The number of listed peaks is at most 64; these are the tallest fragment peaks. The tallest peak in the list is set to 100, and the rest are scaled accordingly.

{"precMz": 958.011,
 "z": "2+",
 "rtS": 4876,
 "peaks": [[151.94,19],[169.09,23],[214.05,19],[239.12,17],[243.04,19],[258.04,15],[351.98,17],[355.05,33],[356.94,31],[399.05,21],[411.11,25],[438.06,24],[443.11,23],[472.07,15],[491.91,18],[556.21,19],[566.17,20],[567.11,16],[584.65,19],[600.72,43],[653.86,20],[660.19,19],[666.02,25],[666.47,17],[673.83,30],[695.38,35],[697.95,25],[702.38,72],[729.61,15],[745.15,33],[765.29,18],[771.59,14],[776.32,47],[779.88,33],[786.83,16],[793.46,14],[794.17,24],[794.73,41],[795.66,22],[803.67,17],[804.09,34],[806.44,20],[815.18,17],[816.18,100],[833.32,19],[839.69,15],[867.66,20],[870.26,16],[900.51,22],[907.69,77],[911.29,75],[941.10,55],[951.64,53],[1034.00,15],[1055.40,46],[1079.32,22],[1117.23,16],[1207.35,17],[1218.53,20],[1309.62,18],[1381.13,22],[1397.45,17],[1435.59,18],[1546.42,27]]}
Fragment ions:
- 258.04: b2
- 356.94: b3
- 438.06: b4-H2O
- 556.21: a5
- 566.17: b5-H2O
- 660.19: y6
- 666.47: y13 2+
- 779.88: y15 2+
Match: QEVVQNGQTGTIEVVSVK [0.90]
Modifications: none; Theoretical neutral mass: 1914.0058 Da; Matched intensity: 10%; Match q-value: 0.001; Precursor neutral mass: 1914.007 Da; Residues whose order the peaks leave open: Q1-E2, V4-Q5, N6-I12, E13-K18

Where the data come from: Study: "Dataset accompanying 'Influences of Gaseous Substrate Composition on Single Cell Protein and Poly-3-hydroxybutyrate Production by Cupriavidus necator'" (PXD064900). Species of origin: Cupriavidus necator H16. Recorded for this sample: strain: H16 (ATCC 17699); material: cell pellet; medium: defined minimal medium DSM 55 modified. The protease used was trypsin. Acquisition instrument: Orbitrap Fusion Lumos. MS2 resolution: low (0.5 m/z tolerance).